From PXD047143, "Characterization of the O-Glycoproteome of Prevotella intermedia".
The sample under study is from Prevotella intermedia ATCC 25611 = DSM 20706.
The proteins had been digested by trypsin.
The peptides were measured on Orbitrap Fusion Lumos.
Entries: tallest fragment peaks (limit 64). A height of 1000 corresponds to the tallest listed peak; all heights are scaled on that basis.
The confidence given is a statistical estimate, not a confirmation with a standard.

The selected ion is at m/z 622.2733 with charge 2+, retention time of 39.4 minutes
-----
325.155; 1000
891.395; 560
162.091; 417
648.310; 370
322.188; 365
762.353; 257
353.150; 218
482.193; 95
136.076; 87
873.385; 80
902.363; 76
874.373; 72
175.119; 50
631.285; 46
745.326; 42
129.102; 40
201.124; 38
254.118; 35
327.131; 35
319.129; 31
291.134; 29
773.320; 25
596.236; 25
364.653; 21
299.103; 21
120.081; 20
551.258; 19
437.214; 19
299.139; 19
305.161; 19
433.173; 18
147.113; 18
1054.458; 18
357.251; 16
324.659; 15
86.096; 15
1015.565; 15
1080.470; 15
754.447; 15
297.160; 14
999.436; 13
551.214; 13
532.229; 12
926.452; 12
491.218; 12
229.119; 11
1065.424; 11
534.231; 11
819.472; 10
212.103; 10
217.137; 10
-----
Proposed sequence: [Delta:H(2)C(2)]-YYENPNDFR
Estimated confidence: fairly confident
Modified residues: an acetaldehyde adduct on the N-terminus
Calculated monoisotopic mass: 1242.5306 Da
Precursor error: +1.2 ppm
Cleavages seen: 8 of 8
Stretches of unproven order: none
What each peak is: 175.119 -> y(1) +R, 322.188 -> y(2) +F, 437.214 -> y(3) +D, 551.258 -> y(4) +N, 648.310 -> y(5) +P, 324.659 -> y(5)^2+, 762.353 -> y(6) +N, 891.395 -> y(7) +E, 1054.458 -> y(8) +Y, 353.150 -> b(2) +[Delta:H(2)C(2)]-YY, 482.193 -> b(3) +E, 596.236 -> b(4) +N, 305.161 -> y(2)-NH3, 534.231 -> y(4)-NH3, 631.285 -> y(5)-NH3, 745.326 -> y(6)-NH3, 873.385 -> y(7)-H2O, 874.373 -> y(7)-NH3, 162.091 -> a(1), 325.155 -> a(2), 212.103 -> int NP, 327.131 -> int PND, 120.081 -> imm(F), 136.076 -> imm(Y)